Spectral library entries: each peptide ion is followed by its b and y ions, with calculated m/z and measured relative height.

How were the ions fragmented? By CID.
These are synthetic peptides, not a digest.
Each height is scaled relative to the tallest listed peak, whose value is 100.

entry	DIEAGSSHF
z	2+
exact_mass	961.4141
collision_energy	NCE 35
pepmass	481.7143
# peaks
734.310 <100> "y7"
605.268 <56> "y6"
534.231 <53> "y5"
229.118 <42> "b2"
358.161 <35> "b3"
429.198 <35> "b4"
797.342 <17> "b8"
367.659 <13> "y7++"
390.177 <12> "y3"
399.175 <8> "b8++"
303.145 <7> "y2"
424.201 <5> "y8++"
573.251 <5> "b6"
166.086 <4> "y1"
477.209 <1> "y4"
660.284 <1> "b7"
//

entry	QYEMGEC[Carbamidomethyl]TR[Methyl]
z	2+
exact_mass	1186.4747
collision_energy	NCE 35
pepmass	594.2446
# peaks
636.277 <100> "y5"
450.213 <91> "y3"
767.317 <22> "y6"
579.255 <18> "y4"
552.212 <17> "b4"
738.276 <16> "b6"
290.182 <15> "y2"
896.360 <13> "y7"
189.135 <7> "y1"
384.162 <7> "y6++"
448.684 <7> "y7++"
292.129 <4> "b2"
421.172 <4> "b3"
530.215 <4> "y8++"
898.307 <3> "b7"
999.355 <3> "b8"
609.234 <2> "b5"
//

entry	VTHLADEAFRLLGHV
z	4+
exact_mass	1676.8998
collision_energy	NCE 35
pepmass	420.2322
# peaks
526.951 <100> "y14+++"
521.296 <43> "y9++"
578.809 <24> "y10++"
456.774 <20> "y8++"
493.269 <10> "y13+++"
670.870 <8> "y12++"
319.169 <7> "b6++"
614.328 <6> "y11++"
386.208 <4> "y10+++"
304.852 <3> "y8+++"
312.167 <3> "y3"
383.690 <3> "b7++"
538.335 <3> "y5"
338.182 <2> "b3"
347.722 <2> "y6++"
447.582 <2> "y12+++"
637.330 <2> "b6"
712.388 <2> "b13++"
261.655 <1> "b5++"
451.266 <1> "b4"
766.373 <1> "b7"
//

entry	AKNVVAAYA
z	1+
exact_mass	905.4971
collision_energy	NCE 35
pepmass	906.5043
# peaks
817.457 <100> "b8"
654.393 <50> "b7"
583.356 <13> "b6"
512.319 <9> "b5"
413.251 <3> "b4"
835.467 <2> "y8"
494.261 <1> "y5"
593.329 <1> "y6"
707.372 <1> "y7"
//

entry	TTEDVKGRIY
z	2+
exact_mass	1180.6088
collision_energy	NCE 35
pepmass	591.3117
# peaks
508.288 <100> "y4"
636.383 <82> "y5"
490.264 <53> "y8++"
735.451 <51> "y6"
500.775 <43> "b9++"
444.233 <38> "b8++"
850.478 <30> "y7"
447.172 <29> "b4"
540.788 <24> "y9++"
979.521 <24> "y8"
425.743 <20> "y7++"
368.229 <19> "y6++"
546.241 <18> "b5"
887.458 <11> "b8"
203.103 <9> "b2"
451.266 <7> "y3"
295.165 <5> "y2"
318.695 <3> "y5++"
332.145 <3> "b3"
182.081 <2> "y1"
674.336 <2> "b6"
731.357 <2> "b7"
1000.542 <2> "b9"
//

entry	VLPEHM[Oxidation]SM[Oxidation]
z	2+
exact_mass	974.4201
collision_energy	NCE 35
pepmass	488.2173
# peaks
382.141 <100> "y6++"
763.275 <54> "y6"
213.160 <13> "b2"
439.255 <4> "b4"
810.381 <2> "b7"
//

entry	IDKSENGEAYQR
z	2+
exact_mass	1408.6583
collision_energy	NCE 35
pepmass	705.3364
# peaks
591.281 <100> "y10++"
1053.460 <66> "y9"
687.331 <45> "b6"
837.385 <40> "y7"
648.794 <37> "y11++"
966.428 <28> "y8"
723.342 <24> "y6"
537.278 <16> "y4"
466.241 <12> "y3"
573.288 <12> "b5"
666.321 <12> "y5"
444.245 <8> "b4"
873.395 <7> "b8"
1235.554 <7> "b11"
357.213 <6> "b3"
944.432 <5> "b9"
1107.495 <4> "b10"
303.178 <3> "y2"
744.352 <3> "b7"
618.281 <2> "b11++"
229.118 <1> "b2"
527.233 <1> "y9++"
554.251 <1> "b10++"
1181.555 <1> "y10"
//

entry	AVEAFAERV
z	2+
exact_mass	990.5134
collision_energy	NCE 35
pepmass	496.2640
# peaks
437.725 <100> "b8++"
621.336 <48> "y5"
474.267 <44> "y4"
821.415 <41> "y7"
692.373 <32> "y6"
411.211 <22> "y7++"
371.193 <21> "b4"
403.230 <20> "y3"
518.261 <19> "b5"
171.113 <15> "b2"
874.442 <14> "b8"
274.187 <12> "y2"
589.298 <12> "b6"
300.155 <11> "b3"
718.341 <7> "b7"
311.171 <3> "y5++"
460.745 <3> "y8++"
//

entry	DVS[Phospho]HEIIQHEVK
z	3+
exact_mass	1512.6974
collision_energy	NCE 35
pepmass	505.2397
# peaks
634.769 <100> "b10++"
650.308 <62> "y10++"
437.689 <42> "b7++"
246.181 <40> "y2"
640.341 <27> "y5"
684.303 <25> "b11++"
498.280 <23> "y8++"
377.216 <22> "y6++"
566.809 <22> "y9++"
761.287 <22> "b6"
512.283 <15> "y4"
375.224 <12> "y3"
648.203 <12> "b5"
215.103 <8> "b2"
753.425 <7> "y6"
147.113 <3> "y1"
320.674 <3> "y5++"
381.147 <3> "b6++"
382.101 <3> "b3"
570.248 <3> "b9++"
874.371 <3> "b7"
188.116 <2> "y3++"
256.645 <2> "y4++"
260.084 <2> "b4++"
519.160 <2> "b4"
//